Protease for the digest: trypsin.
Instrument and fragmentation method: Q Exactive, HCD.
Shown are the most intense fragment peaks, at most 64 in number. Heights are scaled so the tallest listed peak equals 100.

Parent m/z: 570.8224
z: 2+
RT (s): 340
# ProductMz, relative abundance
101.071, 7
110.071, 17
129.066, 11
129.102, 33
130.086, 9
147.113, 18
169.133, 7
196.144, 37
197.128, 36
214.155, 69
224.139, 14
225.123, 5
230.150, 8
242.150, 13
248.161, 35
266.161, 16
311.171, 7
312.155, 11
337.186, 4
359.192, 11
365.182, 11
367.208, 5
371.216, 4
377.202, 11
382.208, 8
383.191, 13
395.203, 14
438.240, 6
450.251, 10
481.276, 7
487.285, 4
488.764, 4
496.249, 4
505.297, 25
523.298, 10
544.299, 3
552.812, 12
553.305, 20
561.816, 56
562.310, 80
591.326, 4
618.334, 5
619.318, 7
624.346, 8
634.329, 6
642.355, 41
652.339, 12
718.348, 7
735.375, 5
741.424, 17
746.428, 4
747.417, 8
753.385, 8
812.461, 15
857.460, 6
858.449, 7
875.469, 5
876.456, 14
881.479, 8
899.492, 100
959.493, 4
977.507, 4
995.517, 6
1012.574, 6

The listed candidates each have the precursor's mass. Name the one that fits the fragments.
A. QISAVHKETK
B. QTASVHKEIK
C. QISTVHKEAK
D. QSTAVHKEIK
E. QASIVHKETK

Option A. Count the b and y ions that match: 12 for A, 2 for B, 6 for C, 2 for D and 8 for E.

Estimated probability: 99%
Matched peaks: 101.07 is a1; 110.07 is H immonium; 129.10 is y1-H2O; 130.09 is y1-NH3; 147.11 is y1; 214.16 is a2; 224.14 is b2-H2O; 225.12 is b2-NH3; 230.15 is y2-H2O; 242.15 is b2; 248.16 is y2; 266.16 is int. HK; 311.17 is b3-H2O; 312.16 is b3-NH3; 359.19 is y3-H2O; 371.22 is y6++; 377.20 is y3; 382.21 is b4-H2O; 383.19 is b4-NH3; 395.20 is int. HKE; 438.24 is b8-H2O++; 450.25 is y8++; 481.28 is b5-H2O; 487.29 is y4-H2O; 488.76 is b9-H2O++; 496.25 is int. HKET; 505.30 is y4; 561.82 is prec-H2O++; 562.31 is prec-NH3++; 618.33 is b6-H2O; 619.32 is b6-NH3; 624.35 is y5-H2O; 642.36 is y5; 741.42 is y6; 746.43 is b7-H2O; 747.42 is b7-NH3; 812.46 is y7; 875.47 is b8-H2O; 876.46 is b8-NH3; 881.48 is y8-H2O; 899.49 is y8; 977.51 is b9-NH3; 1012.57 is y9